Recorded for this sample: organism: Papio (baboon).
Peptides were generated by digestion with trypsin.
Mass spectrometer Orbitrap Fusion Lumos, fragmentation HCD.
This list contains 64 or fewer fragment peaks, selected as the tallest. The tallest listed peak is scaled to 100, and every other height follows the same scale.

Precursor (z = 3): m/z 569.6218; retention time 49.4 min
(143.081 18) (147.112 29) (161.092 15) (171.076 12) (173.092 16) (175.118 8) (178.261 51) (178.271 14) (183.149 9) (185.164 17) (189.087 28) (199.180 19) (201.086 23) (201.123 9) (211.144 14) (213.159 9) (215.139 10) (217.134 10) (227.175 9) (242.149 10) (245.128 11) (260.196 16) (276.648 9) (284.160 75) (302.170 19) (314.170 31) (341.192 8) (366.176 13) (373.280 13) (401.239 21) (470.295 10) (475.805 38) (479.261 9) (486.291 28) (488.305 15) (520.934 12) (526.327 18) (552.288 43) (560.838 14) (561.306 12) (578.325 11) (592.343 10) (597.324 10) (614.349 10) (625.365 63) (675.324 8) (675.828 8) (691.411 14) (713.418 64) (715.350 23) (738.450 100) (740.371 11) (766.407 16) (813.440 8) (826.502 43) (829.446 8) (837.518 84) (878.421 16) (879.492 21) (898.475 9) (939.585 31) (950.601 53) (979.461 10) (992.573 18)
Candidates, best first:
#1 FPLIEQTYYPNH[Carbamidomethyl]K - tentative
Assignments:
* 147.112 = y1
* 341.192 = y2
* 552.288 = y4
* 276.648 = y4^2
* 715.350 = y5
* 878.421 = y6
* 979.461 = y7
* 675.324 = y10^2
* 245.128 = b2
* 829.446 = b7
* 217.134 = a2
* 675.828 = y10^2 M+1